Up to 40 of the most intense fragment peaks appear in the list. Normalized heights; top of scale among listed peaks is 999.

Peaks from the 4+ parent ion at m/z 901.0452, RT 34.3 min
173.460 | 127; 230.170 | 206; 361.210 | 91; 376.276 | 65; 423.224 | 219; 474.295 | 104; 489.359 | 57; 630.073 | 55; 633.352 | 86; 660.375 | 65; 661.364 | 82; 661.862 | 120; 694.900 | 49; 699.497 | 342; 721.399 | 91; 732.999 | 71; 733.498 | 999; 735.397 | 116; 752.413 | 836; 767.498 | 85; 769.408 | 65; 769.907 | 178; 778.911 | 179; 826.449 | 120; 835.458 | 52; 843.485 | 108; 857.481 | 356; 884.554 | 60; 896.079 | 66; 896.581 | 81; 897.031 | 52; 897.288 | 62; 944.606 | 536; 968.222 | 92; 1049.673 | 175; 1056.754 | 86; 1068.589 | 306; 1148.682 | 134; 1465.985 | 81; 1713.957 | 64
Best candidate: (tmt)-MIWWANK(tmt)DPLPPLDPQAIK(tmt)PILK(tmt), probability 0.99
PTMs: a TMT 6/10/11-plex tag on the N-terminus, a TMT 6/10/11-plex tag on K7, a TMT 6/10/11-plex tag on K19 and a TMT 6/10/11-plex tag on K23
Formula: C161[13C]16H282N34[15N]4O38S
Explained intensity: 75%
Bonds covered: 12 of 22
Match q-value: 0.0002
Protein match: Stalled ribosome sensor GCN1 (GCN1, Q92616)
Position in protein: 2573-2595
Taxon: Homo sapiens
Observed mass: 3600.152 Da
What each peak is:
230.170 tag ion
361.210 b1
376.276 y1
423.224 internal-DPLP
474.295 b2
489.359 y2
630.073 y13³⁺
660.375 b3
694.900 b7²⁺
699.497 y4
733.498 y9²⁺
752.413 b8²⁺
767.498 internal-PQAIK(tmt)
857.481 b10²⁺
896.079 y12²⁺
896.581 y12²⁺ M+1
944.606 y13²⁺
968.222 b19³⁺
1049.673 y15²⁺
1056.754 y5
1068.589 b14²⁺
1465.985 y9
1713.957 b10

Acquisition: The origin of the sample is Homo sapiens. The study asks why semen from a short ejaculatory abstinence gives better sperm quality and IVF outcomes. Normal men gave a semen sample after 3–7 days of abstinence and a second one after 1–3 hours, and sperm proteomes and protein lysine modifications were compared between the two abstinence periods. Peptides were produced with trypsin as the protease. Fragmentation by HCD; spectra measured on Orbitrap Fusion.